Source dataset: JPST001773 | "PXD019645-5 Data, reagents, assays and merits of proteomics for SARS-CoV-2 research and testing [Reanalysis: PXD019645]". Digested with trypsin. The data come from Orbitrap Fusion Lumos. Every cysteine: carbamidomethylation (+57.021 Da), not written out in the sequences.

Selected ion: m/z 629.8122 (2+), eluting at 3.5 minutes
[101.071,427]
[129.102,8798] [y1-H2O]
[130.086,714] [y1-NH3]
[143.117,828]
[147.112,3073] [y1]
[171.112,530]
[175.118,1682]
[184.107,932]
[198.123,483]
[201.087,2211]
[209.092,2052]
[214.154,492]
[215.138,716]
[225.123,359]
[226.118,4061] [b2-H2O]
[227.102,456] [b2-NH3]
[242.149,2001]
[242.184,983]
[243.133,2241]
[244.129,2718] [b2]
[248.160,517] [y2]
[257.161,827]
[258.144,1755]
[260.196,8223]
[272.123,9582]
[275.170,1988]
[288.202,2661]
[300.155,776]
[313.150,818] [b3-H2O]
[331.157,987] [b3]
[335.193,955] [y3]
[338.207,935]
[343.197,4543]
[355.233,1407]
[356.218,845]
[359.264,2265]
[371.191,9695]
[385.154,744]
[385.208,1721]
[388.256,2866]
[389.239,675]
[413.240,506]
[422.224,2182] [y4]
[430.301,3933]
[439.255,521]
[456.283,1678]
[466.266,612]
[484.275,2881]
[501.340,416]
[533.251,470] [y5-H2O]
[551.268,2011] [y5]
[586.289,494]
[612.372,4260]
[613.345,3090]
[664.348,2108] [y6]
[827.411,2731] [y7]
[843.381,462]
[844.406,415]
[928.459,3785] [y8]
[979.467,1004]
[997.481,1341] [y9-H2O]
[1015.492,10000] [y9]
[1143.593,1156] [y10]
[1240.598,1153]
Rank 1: DKSTYIESSTK
Estimated probability: 99%
Monoisotopic mass: 1257.6089 Da
Share of listed intensity explained: 35%
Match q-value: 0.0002
Order not fixed by the main ion series: none